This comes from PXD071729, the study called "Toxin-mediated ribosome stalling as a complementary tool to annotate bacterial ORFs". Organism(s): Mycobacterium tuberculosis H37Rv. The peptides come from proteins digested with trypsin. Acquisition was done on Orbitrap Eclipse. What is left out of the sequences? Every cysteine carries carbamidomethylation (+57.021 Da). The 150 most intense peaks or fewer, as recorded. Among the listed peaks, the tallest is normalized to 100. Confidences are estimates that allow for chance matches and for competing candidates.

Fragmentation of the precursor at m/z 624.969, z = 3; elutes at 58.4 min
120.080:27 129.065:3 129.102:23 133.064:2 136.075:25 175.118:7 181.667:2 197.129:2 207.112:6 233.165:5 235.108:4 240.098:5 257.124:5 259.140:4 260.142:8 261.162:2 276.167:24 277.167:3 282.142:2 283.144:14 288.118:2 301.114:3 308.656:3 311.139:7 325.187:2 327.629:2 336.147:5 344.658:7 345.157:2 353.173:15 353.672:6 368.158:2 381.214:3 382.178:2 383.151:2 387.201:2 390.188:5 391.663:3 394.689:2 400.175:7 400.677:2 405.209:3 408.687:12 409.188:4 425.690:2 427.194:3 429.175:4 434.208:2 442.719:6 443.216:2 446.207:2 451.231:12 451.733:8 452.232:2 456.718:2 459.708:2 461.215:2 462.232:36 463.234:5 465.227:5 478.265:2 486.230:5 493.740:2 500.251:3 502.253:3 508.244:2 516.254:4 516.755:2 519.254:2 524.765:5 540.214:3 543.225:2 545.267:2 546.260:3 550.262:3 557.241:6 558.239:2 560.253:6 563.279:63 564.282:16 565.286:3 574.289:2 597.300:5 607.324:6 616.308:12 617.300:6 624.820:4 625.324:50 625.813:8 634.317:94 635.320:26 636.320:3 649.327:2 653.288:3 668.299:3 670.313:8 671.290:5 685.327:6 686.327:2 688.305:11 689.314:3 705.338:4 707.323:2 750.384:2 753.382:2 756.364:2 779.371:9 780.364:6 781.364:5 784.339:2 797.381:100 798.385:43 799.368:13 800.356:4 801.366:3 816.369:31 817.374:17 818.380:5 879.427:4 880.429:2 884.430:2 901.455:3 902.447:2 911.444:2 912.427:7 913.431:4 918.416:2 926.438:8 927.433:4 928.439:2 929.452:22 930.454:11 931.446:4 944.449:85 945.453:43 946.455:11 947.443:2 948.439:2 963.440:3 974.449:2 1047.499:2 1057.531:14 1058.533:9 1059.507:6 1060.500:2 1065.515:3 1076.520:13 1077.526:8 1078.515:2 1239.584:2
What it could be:
  MKDGQQQIFYATGETR	98%
PTMs: none
Formula: C80H125N23O27S
Intensity explained: 73%
Bonds covered: 13 of 15
Protein: Chaperone protein HtpG (htpG, P9WMJ7)
Taxon: Mycobacterium tuberculosis
Precursor neutral mass: 1871.885 Da
Stretches of unproven order: M1-K2, G4-Q5
Ion assignments:
y1	175.118
y2	276.167
y3	405.209
y4	462.232
y5	563.279
y5^2+	282.142
y6	634.317
y7	797.381
y8	944.449
y9	1057.531
y13^3+	500.251
b2	260.142
b5	560.253
b6	688.305
b6^2+	344.658
b7	816.369
b7^2+	408.687
b8	929.452
b8^2+	465.227
b9	1076.520
b10	1239.584
b14^2+	799.368
y2-17	259.140
y3-18	387.201
y5-18	545.267
y6-18	616.308
y6-18^2+	308.656
y7-18	779.371
y7-18^2+	390.188
y8-18	926.438
b5-17	543.225
b6-17^2+	336.147
b7-17^2+	400.175
b8-18	911.444
b8-17	912.427
b8-17^2+	456.718
a8	901.455
internal YA-28	207.112
internal IF-28	233.165
internal YA	235.108
internal QQ	257.124
internal IF	261.162
internal FY-28	283.144
internal TGE	288.118
internal DGQ	301.114
internal FY	311.139
internal FYA	382.178
internal DGQQ	429.175
imm(F)	120.080
imm(Y)	136.075
y2 isotope	277.167
b6^2+ isotope	345.157
b7-17^2+ isotope	400.677
b7^2+ isotope	409.188
y4 isotope	463.234
y5 isotope	564.282
y5 2nd isotope	565.286
y6 isotope	635.320
y6 2nd isotope	636.320
b6 isotope	689.314
y7 isotope	798.385
b7 isotope	817.374
b7 2nd isotope	818.380
b8-17 isotope	913.431
b8 isotope	930.454
y8 isotope	945.453
y8 2nd isotope	946.455
y9 isotope	1058.533
b9 isotope	1077.526